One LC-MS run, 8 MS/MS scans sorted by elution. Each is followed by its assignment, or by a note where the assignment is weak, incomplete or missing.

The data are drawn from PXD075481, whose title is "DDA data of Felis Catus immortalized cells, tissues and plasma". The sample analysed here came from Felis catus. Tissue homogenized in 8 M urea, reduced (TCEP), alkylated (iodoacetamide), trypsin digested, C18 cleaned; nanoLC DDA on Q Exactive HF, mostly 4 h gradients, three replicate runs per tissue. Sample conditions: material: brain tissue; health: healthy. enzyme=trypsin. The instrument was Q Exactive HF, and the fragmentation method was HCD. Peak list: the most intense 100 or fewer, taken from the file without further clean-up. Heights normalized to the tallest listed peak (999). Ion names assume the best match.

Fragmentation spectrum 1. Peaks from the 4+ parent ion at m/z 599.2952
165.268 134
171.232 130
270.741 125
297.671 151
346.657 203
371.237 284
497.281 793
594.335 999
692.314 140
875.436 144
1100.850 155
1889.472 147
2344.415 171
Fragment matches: nothing assigned
Suggested sequence: unknown

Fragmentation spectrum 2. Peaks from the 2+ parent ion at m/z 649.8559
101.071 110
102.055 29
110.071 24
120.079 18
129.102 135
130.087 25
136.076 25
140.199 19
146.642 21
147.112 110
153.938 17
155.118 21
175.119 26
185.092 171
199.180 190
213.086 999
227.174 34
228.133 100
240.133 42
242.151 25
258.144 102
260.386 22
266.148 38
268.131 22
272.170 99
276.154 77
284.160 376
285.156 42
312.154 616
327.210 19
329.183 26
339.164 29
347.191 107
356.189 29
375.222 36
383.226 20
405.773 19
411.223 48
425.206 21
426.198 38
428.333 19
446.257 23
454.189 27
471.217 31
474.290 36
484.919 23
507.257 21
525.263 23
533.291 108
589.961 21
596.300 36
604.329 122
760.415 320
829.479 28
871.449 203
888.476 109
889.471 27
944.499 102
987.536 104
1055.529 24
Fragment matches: immonium Q = 101.07 | immonium E = 102.06 | y1-18 = 129.10 | y1-17 = 130.09 | y1 = 147.11 | a2 = 185.09 | b2 = 213.09 | VQ internal = 228.13 | y2-18 = 258.14 | y2 = 276.15 | a3 = 284.16 | VQG internal = 285.16 | b3 = 312.15 | y3-18 = 329.18 | y3 = 347.19 | QGVA internal = 356.19 | a4 = 383.23 | b4 = 411.22 | y4 = 446.26 | y5 = 533.29 | b6 = 596.30 | y6 = 604.33 | y8 = 760.42 | y9-17 = 871.45 | y9 = 888.48 | y10 = 987.54
Suggested sequence: [Delta:H(2)C(2)]-EGVVQGVASVAEK
Probability: 90%
Close rivals: none
Backbone bonds with an ion: 11 of 12; Source protein: Beta-synuclein (SNCB, A0ABI7ZH18); Organism: Felis catus; Order not fixed by the main ion series: E1-G2

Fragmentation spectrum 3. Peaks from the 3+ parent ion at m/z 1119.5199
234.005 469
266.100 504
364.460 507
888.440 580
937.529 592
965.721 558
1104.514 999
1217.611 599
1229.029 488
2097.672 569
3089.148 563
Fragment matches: y8 = 888.44 | y10 = 1104.51 | y11 = 1217.61
Suggested sequence: SSGASSESVQTVNQSGGEC[Carbamidomethyl]LTAISESSTTDHLK via the M+2 peak
Probability: 50%
Close rivals: none

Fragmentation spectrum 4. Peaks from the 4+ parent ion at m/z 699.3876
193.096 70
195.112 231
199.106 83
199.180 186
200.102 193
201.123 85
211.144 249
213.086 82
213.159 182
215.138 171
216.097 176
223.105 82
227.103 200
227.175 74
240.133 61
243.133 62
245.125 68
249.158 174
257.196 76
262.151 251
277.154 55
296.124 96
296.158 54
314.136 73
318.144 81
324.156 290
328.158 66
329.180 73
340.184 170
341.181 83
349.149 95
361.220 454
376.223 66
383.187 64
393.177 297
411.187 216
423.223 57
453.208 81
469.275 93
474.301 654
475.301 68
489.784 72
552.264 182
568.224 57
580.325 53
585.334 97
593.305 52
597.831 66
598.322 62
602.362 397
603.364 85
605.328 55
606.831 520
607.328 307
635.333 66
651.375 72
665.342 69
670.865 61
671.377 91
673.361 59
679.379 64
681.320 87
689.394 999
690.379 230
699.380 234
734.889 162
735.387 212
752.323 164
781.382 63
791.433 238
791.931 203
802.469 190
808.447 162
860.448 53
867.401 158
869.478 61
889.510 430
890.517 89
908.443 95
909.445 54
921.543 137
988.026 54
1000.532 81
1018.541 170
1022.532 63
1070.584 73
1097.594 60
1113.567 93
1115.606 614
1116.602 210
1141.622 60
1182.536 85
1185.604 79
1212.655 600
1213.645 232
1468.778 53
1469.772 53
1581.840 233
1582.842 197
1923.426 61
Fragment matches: PP internal = 195.11 | PE-28 internal = 199.11 | QA internal = 200.10 | SL internal = 201.12 | PL internal = 211.14 | PD internal = 213.09 | LV internal = 213.16 | LE-28 internal = 215.14 | SQ internal = 216.10 | PE internal = 227.10 | LE internal = 243.13 | y2-17 = 245.13 | b2 = 257.20 | y2 = 262.15 | PES-18 internal = 296.12 | PES internal = 314.14 | PPE internal = 324.16 | LSQ internal = 329.18 | PLE internal = 340.18 | KPD internal = 341.18 | GYQ internal = 349.15 | y3 = 361.22 | PPES internal = 411.19 | PDPL internal = 423.22 | b4 = 469.28 | y4 = 474.30 | y4 isotope = 475.30 | b9^2 = 489.78 | PDPLE internal = 552.26 | y5-17 = 585.33 | y11-18^2 = 597.83 | y11-17^2 = 598.32 | y5 = 602.36 | y5 isotope = 603.36 | y11^2 = 606.83 | y11^2 isotope = 607.33 | b11^2 = 635.33 | b12^2 = 670.87 | y6-18 = 671.38 | y6 = 689.39 | b13^2 = 734.89 | b13^2 isotope = 735.39 | b14^2 = 791.43 | b14^2 isotope = 791.93 | y7 = 802.47 | b7 = 808.45 | y8 = 889.51 | y8 isotope = 890.52 | b8 = 921.54 | b18-17^2 = 988.03 | y9-18 = 1000.53 | y9 = 1018.54 | y10-18 = 1097.59 | y10 = 1115.61 | y10 isotope = 1116.60 | b10 = 1141.62 | y11 = 1212.66 | b13 = 1468.78 | b13 isotope = 1469.77 | b14 = 1581.84 | b14 isotope = 1582.84
Suggested sequence: KKPDPLEIGYQAQLPPESLSQLVSR via the M+1 peak
Probability: 99%
Close rivals: none
Backbone bonds with an ion: 19 of 24; Source protein: Zinc finger piccolo-type domain-containing protein (BSN, A0ABI7ZKT6); Organism: Felis catus; Order not fixed by the main ion series: P3-D4, P5-E7, S24-R25

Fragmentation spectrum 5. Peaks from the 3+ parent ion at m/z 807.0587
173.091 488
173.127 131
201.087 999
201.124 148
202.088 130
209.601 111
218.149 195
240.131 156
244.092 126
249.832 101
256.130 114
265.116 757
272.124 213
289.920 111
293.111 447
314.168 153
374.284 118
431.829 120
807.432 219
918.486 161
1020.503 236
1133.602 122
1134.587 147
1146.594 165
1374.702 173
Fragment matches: a2 = 265.12 | b2 = 293.11 | LAE internal = 314.17 | y8 = 1020.50 | y9 = 1133.60
Suggested sequence: YEYEQDLSEKLAEQELQFR via the M+1 peak
Probability: 60%
Close rivals: none

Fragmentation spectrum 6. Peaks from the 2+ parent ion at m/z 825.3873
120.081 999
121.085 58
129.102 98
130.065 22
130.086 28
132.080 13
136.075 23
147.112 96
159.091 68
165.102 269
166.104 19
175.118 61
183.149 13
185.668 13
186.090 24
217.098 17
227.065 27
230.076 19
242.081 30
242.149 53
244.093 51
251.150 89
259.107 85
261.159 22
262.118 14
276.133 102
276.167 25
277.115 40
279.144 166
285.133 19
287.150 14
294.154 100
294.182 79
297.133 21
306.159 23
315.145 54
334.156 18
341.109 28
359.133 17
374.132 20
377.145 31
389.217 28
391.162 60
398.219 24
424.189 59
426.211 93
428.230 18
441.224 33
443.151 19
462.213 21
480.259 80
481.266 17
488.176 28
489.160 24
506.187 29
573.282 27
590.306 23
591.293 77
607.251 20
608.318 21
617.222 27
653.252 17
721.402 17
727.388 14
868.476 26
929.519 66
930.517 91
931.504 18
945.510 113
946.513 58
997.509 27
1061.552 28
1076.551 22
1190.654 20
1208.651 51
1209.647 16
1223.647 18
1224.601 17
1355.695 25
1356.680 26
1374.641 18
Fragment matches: immonium F = 120.08 | immonium F isotope = 121.09 | y1-18 = 129.10 | y1-17 = 130.09 | y1 = 147.11 | immonium W = 159.09 | IQ internal = 242.15 | QD internal = 244.09 | b2-17 = 259.11 | FI internal = 261.16 | b2 = 276.13 | QW-28 internal = 287.15 | y2 = 294.18 | WF-28 internal = 306.16 | QW internal = 315.15 | WF internal = 334.16 | b3-17 = 374.13 | FIQ internal = 389.22 | b3 = 391.16 | FEF internal = 424.19 | IQW internal = 428.23 | QWF internal = 462.21 | y3 = 480.26 | y3 isotope = 481.27 | b4-18 = 488.18 | b4-17 = 489.16 | b4 = 506.19 | y4-18 = 590.31 | y4-17 = 591.29 | y4 = 608.32 | b5 = 653.25 | y5 = 721.40 | y6 = 868.48 | y7 = 997.51 | y10 = 1374.64
Suggested sequence: FQDN[Deamidated]FEFIQWFK
Probability: 99%
Close rivals: none
Backbone bonds with an ion: 10 of 11; Source protein: Calponin-homology (CH) domain-containing protein (MAPRE3, A0ABI7XG98); Organism: Felis catus; Order not fixed by the main ion series: F1-Q2

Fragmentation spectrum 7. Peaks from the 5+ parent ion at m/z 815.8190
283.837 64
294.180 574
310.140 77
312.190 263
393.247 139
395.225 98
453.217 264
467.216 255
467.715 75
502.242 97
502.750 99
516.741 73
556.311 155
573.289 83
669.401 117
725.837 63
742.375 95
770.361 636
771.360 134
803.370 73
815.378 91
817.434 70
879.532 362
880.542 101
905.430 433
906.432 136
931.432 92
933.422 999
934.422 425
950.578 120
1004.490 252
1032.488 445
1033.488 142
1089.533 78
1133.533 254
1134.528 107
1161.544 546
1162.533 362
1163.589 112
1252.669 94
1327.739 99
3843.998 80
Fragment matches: y2 = 294.18 | PTI internal = 312.19 | y3 = 393.25 | b8^2 = 467.22 | b8^2 isotope = 467.72 | b4 = 502.24 | b9^2 = 516.74 | y4 = 556.31 | y5 = 669.40 | b7 = 770.36 | b7 isotope = 771.36 | y7 = 879.53 | y7 isotope = 880.54 | a8 = 905.43 | a8 isotope = 906.43 | b8 = 933.42 | b8 isotope = 934.42 | y8 = 950.58 | a9 = 1004.49 | b9 = 1032.49 | b9 isotope = 1033.49 | a10 = 1133.53 | a10 isotope = 1134.53 | b10 = 1161.54 | y11 = 1327.74
Suggested sequence: VMDRPGNYVEPTIVTGLAHDASIAHTETFAPILYVFK via the M+2 peak
Probability: 90%
Close rivals: none
Backbone bonds with an ion: 12 of 36; Source protein: aldehyde dehydrogenase (NAD(+)) (ALDH7A1, A0ABI7ZYH5); Organism: Felis catus; Order not fixed by the main ion series: V1-R4, P5-N7, P11-T26, E27-F29, P31-I32, F36-K37

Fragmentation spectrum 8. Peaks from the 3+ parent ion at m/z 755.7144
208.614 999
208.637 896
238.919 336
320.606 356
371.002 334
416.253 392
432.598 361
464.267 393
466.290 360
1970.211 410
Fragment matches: nothing assigned
Suggested sequence: unknown